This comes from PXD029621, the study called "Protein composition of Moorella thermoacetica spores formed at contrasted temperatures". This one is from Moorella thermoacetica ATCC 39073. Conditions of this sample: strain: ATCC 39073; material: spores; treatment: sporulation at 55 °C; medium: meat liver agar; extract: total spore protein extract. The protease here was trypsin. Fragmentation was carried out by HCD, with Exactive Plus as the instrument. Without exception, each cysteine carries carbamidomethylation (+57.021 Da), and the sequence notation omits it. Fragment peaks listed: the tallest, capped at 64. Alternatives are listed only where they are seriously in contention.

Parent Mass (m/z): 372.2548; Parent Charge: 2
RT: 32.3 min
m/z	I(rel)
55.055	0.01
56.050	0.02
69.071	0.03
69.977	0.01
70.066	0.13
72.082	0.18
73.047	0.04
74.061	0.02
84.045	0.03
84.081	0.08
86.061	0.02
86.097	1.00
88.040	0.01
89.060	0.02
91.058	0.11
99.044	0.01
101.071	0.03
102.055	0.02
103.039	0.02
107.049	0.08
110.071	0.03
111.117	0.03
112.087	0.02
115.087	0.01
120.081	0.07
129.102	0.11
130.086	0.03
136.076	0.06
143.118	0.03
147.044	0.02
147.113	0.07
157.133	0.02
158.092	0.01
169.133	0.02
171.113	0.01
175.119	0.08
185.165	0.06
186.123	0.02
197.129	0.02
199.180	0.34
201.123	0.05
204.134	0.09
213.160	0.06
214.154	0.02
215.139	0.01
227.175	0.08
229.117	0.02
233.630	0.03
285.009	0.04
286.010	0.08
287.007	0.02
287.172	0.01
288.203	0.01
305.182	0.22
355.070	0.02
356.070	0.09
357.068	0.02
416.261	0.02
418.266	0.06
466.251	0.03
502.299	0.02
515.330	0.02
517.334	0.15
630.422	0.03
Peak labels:
y1 147.11
y2 204.13
y3 305.18
y4 418.27
y5 517.33
y6 630.42
b2 227.18
y1-18 129.10
y1-17 130.09
y2-18 186.12
y3-18 287.17
y4-17(2+) 201.12
a2 199.18
int IV-28 185.17
int IT-18 197.13
int IV 213.16
int IT 215.14
V immonium 72.08
T immonium 74.06
K-17 immonium 84.08
L/I immonium 86.10
Possible peptides:
  IIVITGK (secure)
Mods: none; Elemental formula: C35H66N8O9; Calculated mass: 742.4953 Da; Intensity explained: 65%; Backbone bonds with an ion: 6 of 6; Observed mass: 742.495 Da; Residues whose order the peaks leave open: none